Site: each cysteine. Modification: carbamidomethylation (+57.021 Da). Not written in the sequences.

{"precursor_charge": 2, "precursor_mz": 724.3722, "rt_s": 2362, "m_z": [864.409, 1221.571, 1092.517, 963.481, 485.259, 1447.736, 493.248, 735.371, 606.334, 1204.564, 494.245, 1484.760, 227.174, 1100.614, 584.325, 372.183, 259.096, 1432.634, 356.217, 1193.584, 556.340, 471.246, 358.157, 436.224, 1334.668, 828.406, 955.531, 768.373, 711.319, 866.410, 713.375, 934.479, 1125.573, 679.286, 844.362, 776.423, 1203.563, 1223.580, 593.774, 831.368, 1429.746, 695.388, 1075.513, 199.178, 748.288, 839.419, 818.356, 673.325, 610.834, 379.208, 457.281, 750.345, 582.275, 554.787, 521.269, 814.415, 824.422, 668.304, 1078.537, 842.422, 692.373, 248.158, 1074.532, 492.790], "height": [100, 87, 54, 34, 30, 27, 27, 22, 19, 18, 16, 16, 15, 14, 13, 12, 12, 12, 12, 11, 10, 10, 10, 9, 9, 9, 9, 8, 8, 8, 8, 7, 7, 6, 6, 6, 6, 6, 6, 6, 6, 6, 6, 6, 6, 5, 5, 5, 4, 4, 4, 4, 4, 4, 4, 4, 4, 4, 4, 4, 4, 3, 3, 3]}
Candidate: LIEEVEELGGMTK - 0.99
PTMs: none | Share of listed intensity explained: 66% | Backbone bonds with an ion: 11 of 12 | Precursor neutral mass: 1446.730 Da | Residues the ladder does not order: T12-K13
Assigned peaks:
199.178 → a2
227.174 → b2
248.158 → y2
356.217 → b3
379.208 → y3
436.224 → y4
471.246 → IEEV internal
485.259 → b4
493.248 → y5
584.325 → b5
606.334 → y6
713.375 → b6
735.371 → y7
814.415 → a7
842.422 → b7
864.409 → y8
963.481 → y9
1074.532 → y10-H2O
1075.513 → y10-NH3
1092.517 → y10
1203.563 → y11-H2O
1204.564 → y11-NH3
1221.571 → y11
1334.668 → y12
1447.736 → precursor

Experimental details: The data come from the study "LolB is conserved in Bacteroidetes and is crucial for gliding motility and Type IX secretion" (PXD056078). The sample was prepared from Flavobacterium johnsoniae. Digested with trypsin. Data were collected on timsTOF Pro.